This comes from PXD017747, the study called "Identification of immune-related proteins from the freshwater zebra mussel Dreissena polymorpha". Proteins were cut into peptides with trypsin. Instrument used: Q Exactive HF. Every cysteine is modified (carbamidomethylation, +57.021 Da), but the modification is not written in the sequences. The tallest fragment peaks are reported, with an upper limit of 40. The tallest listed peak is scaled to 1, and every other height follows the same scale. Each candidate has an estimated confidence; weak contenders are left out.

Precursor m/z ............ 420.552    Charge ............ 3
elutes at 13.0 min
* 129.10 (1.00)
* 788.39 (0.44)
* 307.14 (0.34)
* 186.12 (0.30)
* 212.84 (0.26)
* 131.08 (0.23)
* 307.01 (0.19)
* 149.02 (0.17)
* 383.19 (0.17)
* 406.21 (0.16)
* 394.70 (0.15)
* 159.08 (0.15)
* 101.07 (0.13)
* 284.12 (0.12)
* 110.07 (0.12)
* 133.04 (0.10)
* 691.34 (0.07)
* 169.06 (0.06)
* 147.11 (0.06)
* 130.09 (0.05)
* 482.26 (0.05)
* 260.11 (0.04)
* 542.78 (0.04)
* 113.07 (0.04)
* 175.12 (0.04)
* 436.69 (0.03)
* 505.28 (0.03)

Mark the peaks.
[(147.11, "y1 +K"), (307.14, "y2 +C"), (406.21, "y3 +V"), (505.28, "y4 +V"), (691.34, "y6 +GE"), (788.39, "y7 +P"), (394.70, "y7^2"), (159.08, "b2 +TG"), (129.10, "y1-18"), (130.09, "y1-17"), (542.78, "y10-17^2"), (131.08, "a2"), (284.12, "internal PGE"), (383.19, "internal PGEV"), (482.26, "internal PGEVV"), (101.07, "imm(Q)"), (133.04, "imm(C(cam))")]

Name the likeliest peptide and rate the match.
TGQGKPGEVVCK
Probability: 0.99

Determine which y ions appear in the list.
y1, y2, y3, y4, y6 and y7.

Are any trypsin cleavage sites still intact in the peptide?
No, none.

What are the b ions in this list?
b2.

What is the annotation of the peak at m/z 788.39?
The peak at m/z 788.39 belongs to y7, i.e. the last 7 residues (PGEVVCK), charge 1+.